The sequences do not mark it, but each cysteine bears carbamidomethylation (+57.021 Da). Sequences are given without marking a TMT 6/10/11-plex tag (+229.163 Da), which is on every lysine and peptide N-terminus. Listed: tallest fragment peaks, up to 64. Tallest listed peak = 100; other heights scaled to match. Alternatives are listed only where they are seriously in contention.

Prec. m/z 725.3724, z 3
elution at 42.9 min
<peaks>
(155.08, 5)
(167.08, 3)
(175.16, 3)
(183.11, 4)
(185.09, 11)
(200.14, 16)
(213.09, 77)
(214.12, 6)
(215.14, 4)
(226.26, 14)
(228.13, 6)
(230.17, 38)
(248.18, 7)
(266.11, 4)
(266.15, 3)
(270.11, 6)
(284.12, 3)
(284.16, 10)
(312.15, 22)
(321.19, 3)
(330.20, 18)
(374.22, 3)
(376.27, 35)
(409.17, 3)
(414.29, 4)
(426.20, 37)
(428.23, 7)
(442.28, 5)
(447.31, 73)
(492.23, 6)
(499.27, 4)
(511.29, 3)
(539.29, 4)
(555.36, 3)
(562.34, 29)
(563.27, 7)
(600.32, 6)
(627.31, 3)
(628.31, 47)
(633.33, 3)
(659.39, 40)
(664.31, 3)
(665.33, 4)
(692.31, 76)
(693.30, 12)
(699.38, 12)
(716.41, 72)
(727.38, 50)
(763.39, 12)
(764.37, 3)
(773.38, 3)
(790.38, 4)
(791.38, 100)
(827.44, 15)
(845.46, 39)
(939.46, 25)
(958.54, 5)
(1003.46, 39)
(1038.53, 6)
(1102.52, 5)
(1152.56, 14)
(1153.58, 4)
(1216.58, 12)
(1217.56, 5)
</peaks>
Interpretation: M[+15.9949]DAEVPDVNIEGPDAK
Match confidence: 0.99
PTMs: oxidation on M1; Formula: C87[13C]8H154N20[15N]2O33S; Matched intensity: 89%; Bond coverage: 13 of 15; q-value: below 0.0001; Taxon: Homo sapiens; Measured neutral mass: 2173.095 Da; Stretches of unproven order: M1-D2, P6-D7
Fragment matches: 376.27 y1; 447.31 y2; 562.34 y3; 659.39 y4; 330.20 y4^2; 716.41 y5; 845.46 y6; 958.54 y7; 492.23 b2; 563.27 b3; 692.31 b4; 791.38 b5; 1003.46 b7; 1102.52 b8; 1216.58 b9; 321.19 y4-H2O^2; 699.38 y5-NH3; 827.44 y6-H2O; 428.23 b2-CH4SO; 499.27 b3-CH4SO; 628.31 b4-CH4SO; 727.38 b5-CH4SO; 939.46 b7-CH4SO; 1038.53 b8-CH4SO; 1152.56 b9-CH4SO; 763.39 a5; 155.08 int. GP; 185.09 int. PD-CO; 200.14 int. NI-CO; 213.09 int. PD; 214.12 int. VN; 228.13 int. NI; 266.11 int. EGP-H2O; 270.11 int. GPD; 284.12 int. EGP; 312.15 int. VPD; 426.20 int. PDVN; 230.17 intact tag

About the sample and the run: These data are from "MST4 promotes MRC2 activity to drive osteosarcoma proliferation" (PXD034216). The sample was prepared from Homo sapiens. Experimental condition: strain: SaOS-2; material: osteosarcoma cells; tmt mix: MST4 overexpression and empty vector control, three replicates each. Cleaved with trypsin. Acquired on Orbitrap Fusion with HCD.